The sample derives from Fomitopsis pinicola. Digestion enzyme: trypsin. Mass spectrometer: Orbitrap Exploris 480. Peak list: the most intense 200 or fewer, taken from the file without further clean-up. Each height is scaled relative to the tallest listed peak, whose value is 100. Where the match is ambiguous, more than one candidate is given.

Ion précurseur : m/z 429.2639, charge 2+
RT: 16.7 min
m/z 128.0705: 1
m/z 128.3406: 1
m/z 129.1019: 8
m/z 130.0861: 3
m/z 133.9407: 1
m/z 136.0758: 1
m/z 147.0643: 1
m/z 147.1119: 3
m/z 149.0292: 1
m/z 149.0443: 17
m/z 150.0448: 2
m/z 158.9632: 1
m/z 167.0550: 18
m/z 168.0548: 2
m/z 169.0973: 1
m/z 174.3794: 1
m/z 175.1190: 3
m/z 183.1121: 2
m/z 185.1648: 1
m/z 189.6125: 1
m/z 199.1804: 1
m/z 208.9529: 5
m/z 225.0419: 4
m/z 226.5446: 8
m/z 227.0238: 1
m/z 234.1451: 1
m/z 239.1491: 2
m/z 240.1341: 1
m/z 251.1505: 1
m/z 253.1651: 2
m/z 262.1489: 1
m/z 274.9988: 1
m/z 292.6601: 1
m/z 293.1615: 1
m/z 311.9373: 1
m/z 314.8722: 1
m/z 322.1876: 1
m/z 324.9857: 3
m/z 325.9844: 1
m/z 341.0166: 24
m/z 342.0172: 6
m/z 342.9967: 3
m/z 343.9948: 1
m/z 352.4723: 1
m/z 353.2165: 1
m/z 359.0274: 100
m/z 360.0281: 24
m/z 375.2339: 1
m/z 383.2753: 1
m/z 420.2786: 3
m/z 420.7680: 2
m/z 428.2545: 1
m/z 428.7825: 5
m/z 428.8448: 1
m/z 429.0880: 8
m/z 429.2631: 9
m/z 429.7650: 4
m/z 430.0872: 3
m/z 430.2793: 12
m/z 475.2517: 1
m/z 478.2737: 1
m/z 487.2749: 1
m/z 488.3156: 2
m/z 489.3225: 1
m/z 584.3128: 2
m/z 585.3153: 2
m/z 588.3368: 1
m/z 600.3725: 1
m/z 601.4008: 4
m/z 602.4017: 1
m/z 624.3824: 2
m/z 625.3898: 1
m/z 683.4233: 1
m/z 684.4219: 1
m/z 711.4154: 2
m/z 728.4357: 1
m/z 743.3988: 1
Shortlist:
1. IRLPSGSK, 0.90
Molecular formula: C37H68N12O11
Calculated monoisotopic mass: 856.5131 Da
Error: +0.2 ppm
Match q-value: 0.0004
Assignments: 147.1119 -> y1, 234.1451 -> y2, 475.2517 -> y5, 588.3368 -> y6, 383.2753 -> b3, 624.3824 -> b6, 711.4154 -> b7, 129.1019 -> y1-H2O, 130.0861 -> y1-NH3, 253.1651 -> b2-NH3, 683.4233 -> a7, 429.2631 -> precursor++, 429.7650 -> precursor++ iso1, 625.3898 -> b6 iso1, 684.4219 -> a7 iso1